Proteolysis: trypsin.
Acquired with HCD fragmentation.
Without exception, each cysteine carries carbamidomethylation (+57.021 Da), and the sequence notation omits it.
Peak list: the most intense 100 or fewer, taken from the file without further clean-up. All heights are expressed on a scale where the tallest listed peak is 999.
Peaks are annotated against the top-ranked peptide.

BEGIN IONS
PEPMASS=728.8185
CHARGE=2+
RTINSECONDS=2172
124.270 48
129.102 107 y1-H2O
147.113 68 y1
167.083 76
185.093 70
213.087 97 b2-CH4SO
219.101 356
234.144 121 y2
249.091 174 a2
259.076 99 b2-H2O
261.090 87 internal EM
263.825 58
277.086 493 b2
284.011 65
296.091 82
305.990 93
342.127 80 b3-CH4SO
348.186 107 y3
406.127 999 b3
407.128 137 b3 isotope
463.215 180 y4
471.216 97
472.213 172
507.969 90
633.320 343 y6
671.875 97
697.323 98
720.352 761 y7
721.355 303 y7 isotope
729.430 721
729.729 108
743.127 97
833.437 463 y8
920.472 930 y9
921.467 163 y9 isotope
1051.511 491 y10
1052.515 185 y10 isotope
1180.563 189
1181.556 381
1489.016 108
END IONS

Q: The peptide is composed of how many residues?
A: A total of 13 residues.

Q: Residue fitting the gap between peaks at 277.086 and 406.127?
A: The gap equals 129.041 and corresponds to glutamate (E), which has a residue mass of 129.043.

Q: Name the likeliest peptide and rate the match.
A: M[Oxidation]EEMSLSGLDNSK
Estimated probability: 99%

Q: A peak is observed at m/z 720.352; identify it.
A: At m/z 720.352: y7, corresponding to the last 7 residues (SGLDNSK), charge 1+.

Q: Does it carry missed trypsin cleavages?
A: Zero missed sites.